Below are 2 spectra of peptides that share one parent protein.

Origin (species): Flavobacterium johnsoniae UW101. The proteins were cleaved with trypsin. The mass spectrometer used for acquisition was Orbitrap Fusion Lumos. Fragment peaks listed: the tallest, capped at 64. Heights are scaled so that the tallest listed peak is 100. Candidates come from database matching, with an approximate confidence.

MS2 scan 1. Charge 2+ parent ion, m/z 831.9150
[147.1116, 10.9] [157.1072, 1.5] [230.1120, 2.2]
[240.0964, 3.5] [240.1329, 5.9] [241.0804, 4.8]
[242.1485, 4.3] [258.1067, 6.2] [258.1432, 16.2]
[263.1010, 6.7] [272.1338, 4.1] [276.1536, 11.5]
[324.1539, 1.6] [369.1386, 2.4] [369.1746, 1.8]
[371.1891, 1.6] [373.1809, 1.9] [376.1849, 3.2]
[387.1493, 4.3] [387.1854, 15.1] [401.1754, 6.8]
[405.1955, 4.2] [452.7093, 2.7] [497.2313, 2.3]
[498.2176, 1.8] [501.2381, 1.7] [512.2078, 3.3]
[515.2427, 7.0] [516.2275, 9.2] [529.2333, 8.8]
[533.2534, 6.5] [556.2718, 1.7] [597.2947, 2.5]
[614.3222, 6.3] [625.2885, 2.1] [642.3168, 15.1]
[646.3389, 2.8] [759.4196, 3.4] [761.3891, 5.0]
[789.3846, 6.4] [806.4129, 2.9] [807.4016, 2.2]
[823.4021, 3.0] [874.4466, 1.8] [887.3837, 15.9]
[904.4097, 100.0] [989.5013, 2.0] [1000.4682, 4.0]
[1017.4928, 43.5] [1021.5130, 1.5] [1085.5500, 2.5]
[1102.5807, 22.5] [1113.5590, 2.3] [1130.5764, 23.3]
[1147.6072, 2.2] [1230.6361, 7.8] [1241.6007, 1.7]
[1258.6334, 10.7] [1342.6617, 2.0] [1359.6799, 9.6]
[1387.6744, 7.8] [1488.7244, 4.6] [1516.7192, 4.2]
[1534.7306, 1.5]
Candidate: RDEQIFDLIQEEK - very strong, 99%
Fragment assignments: 147.1116 [y1] | 230.1120 [int. EQ-CO] | 240.0964 [int. EQ-H2O] | 242.1485 [int. QI] | 258.1067 [int. EQ] | 258.1432 [y2-H2O] | 263.1010 [int. FD] | 272.1338 [b2] | 276.1536 [y2] | 369.1386 [int. QEE-H2O] | 371.1891 [int. EQI] | 373.1809 [a3] | 376.1849 [int. IFD] | 387.1493 [int. QEE] | 387.1854 [y3-H2O] | 401.1754 [b3] | 405.1955 [y3] | 452.7093 [b7++] | 501.2381 [a4] | 512.2078 [b4-NH3] | 515.2427 [y4-H2O] | 516.2275 [y4-NH3] | 529.2333 [b4] | 533.2534 [y4] | 614.3222 [a5] | 625.2885 [b5-NH3] | 642.3168 [b5] | 646.3389 [y5] | 759.4196 [y6] | 761.3891 [a6] | 789.3846 [b6] | 823.4021 [precursor-NH3++] | 874.4466 [y7] | 887.3837 [b7-NH3] | 904.4097 [b7] | 989.5013 [a8] | 1000.4682 [b8-NH3] | 1017.4928 [b8] | 1021.5130 [y8] | 1102.5807 [a9] | 1113.5590 [b9-NH3] | 1130.5764 [b9] | 1230.6361 [a10] | 1241.6007 [b10-NH3] | 1258.6334 [b10] | 1359.6799 [a11] | 1387.6744 [b11] | 1488.7244 [y12-H2O] | 1516.7192 [b12]

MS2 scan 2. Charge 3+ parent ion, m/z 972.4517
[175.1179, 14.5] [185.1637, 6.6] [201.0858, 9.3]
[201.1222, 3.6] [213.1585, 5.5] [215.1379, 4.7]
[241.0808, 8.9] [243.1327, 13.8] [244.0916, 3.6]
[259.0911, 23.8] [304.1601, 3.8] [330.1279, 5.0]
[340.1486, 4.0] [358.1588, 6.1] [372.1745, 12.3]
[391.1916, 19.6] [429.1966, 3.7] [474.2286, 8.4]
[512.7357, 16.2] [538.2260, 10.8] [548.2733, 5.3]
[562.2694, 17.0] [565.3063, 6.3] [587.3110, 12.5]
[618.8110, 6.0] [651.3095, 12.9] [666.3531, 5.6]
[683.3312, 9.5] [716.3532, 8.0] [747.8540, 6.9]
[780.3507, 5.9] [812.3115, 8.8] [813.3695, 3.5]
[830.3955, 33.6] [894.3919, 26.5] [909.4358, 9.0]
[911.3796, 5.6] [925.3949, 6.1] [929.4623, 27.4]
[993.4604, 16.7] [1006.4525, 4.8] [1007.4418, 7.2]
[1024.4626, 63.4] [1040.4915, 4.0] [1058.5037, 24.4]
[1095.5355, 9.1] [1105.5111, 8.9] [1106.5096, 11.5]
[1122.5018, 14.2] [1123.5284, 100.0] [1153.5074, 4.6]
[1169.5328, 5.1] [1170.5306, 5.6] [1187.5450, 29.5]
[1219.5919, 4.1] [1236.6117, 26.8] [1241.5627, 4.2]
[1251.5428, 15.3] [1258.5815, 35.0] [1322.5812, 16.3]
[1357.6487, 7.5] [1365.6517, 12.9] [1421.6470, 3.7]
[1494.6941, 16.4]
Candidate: VLTNHTNEDVIEEVAEEVNELM[Oxidation]SER - very strong, 99%
Fragment assignments: 175.1179 [y1] | 185.1637 [a2] | 201.0858 [int. AE] | 213.1585 [b2] | 215.1379 [int. LT] | 241.0808 [int. EE-H2O] | 243.1327 [int. IE] | 244.0916 [int. NE] | 259.0911 [int. EE] | 304.1601 [y2] | 330.1279 [int. AEE] | 340.1486 [int. EEV-H2O] | 358.1588 [int. EEV] | 372.1745 [int. IEE] | 391.1916 [y3] | 429.1966 [int. EEVA] | 474.2286 [y4-CH4SO] | 512.7357 [b9++] | 538.2260 [y4] | 562.2694 [b10++] | 565.3063 [b5] | 587.3110 [y5-CH4SO] | 618.8110 [b11++] | 651.3095 [y5] | 666.3531 [b6] | 683.3312 [b12++] | 716.3532 [y6-CH4SO] | 747.8540 [b13++] | 780.3507 [y6] | 830.3955 [y7-CH4SO] | 894.3919 [y7] | 909.4358 [b8] | 929.4623 [y8-CH4SO] | 993.4604 [y8] | 1006.4525 [b9-H2O] | 1007.4418 [b9-NH3] | 1024.4626 [b9] | 1058.5037 [y9-CH4SO] | 1095.5355 [a10] | 1105.5111 [b10-H2O] | 1106.5096 [b10-NH3] | 1122.5018 [y9] | 1123.5284 [b10] | 1187.5450 [y10-CH4SO] | 1219.5919 [b11-NH3] | 1236.6117 [b11] | 1251.5428 [y10] | 1258.5815 [y11-CH4SO] | 1322.5812 [y11] | 1357.6487 [y12-CH4SO] | 1365.6517 [b12] | 1421.6470 [y12] | 1494.6941 [b13]

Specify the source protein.
Serine hydroxymethyltransferase (glyA, A5FEF4).

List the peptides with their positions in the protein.
RDEQIFDLIQEEK (3-15), VLTNHTNEDVIEEVAEEVNELMSER (395-419).

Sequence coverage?
38 of 424 residues (9%).